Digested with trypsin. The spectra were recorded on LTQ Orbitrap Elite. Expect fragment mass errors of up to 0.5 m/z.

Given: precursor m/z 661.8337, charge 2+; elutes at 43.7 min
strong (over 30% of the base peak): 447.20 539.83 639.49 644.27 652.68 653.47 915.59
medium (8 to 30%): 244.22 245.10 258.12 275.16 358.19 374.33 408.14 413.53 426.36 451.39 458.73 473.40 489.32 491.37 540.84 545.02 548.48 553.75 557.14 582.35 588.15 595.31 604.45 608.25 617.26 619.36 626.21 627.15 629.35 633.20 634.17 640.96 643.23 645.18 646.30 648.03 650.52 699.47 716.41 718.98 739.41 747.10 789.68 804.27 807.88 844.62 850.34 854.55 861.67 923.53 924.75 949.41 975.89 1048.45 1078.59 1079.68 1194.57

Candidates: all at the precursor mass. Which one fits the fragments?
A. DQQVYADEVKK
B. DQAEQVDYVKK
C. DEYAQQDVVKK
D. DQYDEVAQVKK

Candidate C.

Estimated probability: 0.99
Matched peaks: 245.10 = b2+ | 275.16 = y2+ | 374.33 = y3+ | 408.14 = b3+ | 473.40 = y4+ | 539.83 = y9++ | 604.45 = y10++ | 652.68 = p-H2O++ | 716.41 = y6+ | 844.62 = y7+ | 850.34 = b7+ | 915.59 = y8+ | 949.41 = b8+ | 1048.45 = b9+ | 1078.59 = y9+ | 1079.68 = y9+ 13C